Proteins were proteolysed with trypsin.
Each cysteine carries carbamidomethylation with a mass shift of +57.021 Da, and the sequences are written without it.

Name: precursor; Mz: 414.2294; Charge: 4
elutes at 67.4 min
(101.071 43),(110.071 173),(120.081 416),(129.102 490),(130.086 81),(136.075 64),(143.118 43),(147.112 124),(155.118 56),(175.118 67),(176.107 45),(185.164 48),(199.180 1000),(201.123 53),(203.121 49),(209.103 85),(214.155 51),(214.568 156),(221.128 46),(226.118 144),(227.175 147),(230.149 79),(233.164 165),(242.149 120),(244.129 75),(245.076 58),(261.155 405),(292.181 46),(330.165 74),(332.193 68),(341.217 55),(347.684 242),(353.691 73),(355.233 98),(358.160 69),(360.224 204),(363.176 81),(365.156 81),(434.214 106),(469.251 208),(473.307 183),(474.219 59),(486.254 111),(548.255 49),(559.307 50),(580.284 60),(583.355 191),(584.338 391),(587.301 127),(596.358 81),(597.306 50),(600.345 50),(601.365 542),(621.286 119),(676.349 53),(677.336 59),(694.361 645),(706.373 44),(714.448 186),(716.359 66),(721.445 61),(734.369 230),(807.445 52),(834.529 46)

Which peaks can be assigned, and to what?
y1 147.112 | y3 332.193 | y4 469.251 | y5 597.306 | y6 694.361 | y6 2+ 347.684 | y7 807.445 | b6 734.369 | y1-H2O 129.102 | y1-NH3 130.086 | y2-NH3 244.129 | y5-NH3 580.284 | y6-NH3 677.336 | b6-H2O 716.359 | a2 233.164 | a6 706.373 | EDI internal 358.160 | PQH internal 363.176 | PQHA internal 434.214 | TKED internal 474.219 | KEDI internal 486.254 | PQHAN internal 548.255 | imm Q 101.071 | imm H 110.071 | imm F 120.081

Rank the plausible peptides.
1) LFTKEDIIPQHANK (0.99)

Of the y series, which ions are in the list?
y1, y3, y4, y5, y6 and y7.